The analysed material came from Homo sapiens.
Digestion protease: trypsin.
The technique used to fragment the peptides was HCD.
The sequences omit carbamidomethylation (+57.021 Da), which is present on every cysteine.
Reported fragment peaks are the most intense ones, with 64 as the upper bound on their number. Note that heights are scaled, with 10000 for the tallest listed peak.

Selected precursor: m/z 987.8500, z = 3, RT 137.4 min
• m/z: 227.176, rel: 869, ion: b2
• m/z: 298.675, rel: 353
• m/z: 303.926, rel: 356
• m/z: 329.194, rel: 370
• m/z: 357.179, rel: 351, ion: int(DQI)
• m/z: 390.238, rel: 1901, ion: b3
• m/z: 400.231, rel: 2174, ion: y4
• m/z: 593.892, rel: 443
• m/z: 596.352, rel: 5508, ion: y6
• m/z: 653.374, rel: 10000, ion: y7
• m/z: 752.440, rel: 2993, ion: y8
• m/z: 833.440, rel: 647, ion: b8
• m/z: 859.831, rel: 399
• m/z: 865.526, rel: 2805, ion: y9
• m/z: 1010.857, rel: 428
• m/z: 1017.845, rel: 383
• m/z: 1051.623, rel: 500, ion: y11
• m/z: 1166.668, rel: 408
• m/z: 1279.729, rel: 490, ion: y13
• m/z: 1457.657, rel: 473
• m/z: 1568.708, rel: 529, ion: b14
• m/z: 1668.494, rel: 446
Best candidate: IIYVGSAESEEFDQILDSVLVGPVPAGR as its M+1 isotope (prob. 90%)
PTMs: none; Molecular formula: C133H210N32O44; Calculated mass: 2959.5179 Da; Bond coverage: 11 of 27; Protein: Histone chaperone ASF1B (ASF1B, Q9NVP2); Protein's organism: Homo sapiens; Neutral mass: 2960.528 Da (M+1 peak)